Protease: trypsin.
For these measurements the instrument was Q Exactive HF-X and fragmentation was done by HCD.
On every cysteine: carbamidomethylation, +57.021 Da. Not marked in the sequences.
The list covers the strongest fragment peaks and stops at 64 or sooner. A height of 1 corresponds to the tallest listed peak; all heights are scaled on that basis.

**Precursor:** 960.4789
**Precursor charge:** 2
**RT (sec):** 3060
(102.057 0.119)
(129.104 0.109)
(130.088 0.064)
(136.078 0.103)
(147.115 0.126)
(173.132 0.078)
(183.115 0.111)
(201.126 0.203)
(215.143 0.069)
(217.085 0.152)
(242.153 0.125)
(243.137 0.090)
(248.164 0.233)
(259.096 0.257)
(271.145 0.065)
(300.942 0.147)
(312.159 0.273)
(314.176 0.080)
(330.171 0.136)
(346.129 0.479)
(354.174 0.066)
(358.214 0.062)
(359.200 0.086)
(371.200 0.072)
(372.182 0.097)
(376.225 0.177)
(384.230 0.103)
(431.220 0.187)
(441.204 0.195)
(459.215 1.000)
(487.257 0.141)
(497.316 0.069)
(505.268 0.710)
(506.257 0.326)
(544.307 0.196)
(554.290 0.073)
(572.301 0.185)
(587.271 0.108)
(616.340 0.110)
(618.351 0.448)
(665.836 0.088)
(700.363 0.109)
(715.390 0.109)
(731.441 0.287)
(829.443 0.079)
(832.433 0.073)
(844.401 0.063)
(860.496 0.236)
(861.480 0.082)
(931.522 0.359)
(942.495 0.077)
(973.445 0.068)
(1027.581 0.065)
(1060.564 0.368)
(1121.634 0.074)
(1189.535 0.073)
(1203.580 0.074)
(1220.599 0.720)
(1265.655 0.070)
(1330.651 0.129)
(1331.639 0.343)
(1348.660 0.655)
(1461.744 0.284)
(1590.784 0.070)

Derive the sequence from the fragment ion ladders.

A neutral mass of 1918.943 Da follows from the precursor at m/z 960.4789 with charge 2+.

Start at 19.018 (water plus a proton) and follow the y series from the C-terminus:
y1 147.115: +128.097 = K
y2 248.164: +101.049 = T
y3 376.225: +128.061 = Q
y4 505.268: +129.043 = E
y5 618.351: +113.083 = L/I
y6 731.441: +113.090 = L/I
y8 931.522: +200.081 = perhaps A + E (order unknown)
y9 1060.564: +129.042 = E
y10 1220.599: +160.035 = C(+57.02)
y11 1348.660: +128.061 = Q
y12 1461.744: +113.084 = L/I
y13 1590.784: +129.040 = E
Intact peptide (MH+) less the final y ion: 329.17 = residues left unassigned

b series read N-terminus first; origin at a proton (1.007):
b2 201.126: +200.119 = perhaps L/I + S, or T + V (order unknown)
b3 330.171: +129.045 = E
b4 459.215: +129.044 = E
b5 572.301: +113.086 = L/I
b6 700.363: +128.062 = Q

From these steps alone: [200.119]EELQCE[200.081]LLEQTK. L is written for L/I.

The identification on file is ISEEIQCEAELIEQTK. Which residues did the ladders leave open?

IS accounts for the 200.119 gap (calc. 200.116).
AE accounts for the 200.081 gap (calc. 200.080).
The peptide's calculated mass is 1918.919 Da.

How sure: very strong
Peaks accounted for:
147.115 y1 +K
248.164 y2 +T
376.225 y3 +Q
505.268 y4 +E
618.351 y5 +I
731.441 y6 +L
931.522 y8 +AE
1060.564 y9 +E
1220.599 y10 +C
1348.660 y11 +Q
1461.744 y12 +I
1590.784 y13 +E
201.126 b2 +IS
330.171 b3 +E
459.215 b4 +E
572.301 b5 +I
700.363 b6 +Q
129.104 y1-H2O
130.088 y1-NH3
358.214 y3-H2O
359.200 y3-NH3
487.257 y4-H2O
1203.580 y10-NH3
1330.651 y11-H2O
1331.639 y11-NH3
183.115 b2-H2O
312.159 b3-H2O
441.204 b4-H2O
554.290 b5-H2O
173.132 a2
431.220 a4
544.307 a5
215.143 EI-CO internal
217.085 SE internal
242.153 IQ internal
243.137 EI internal
259.096 EE internal
314.176 AEL internal
346.129 SEE internal
354.174 EEI-H2O internal
371.200 EIQ internal
372.182 EEI internal
102.057 immonium E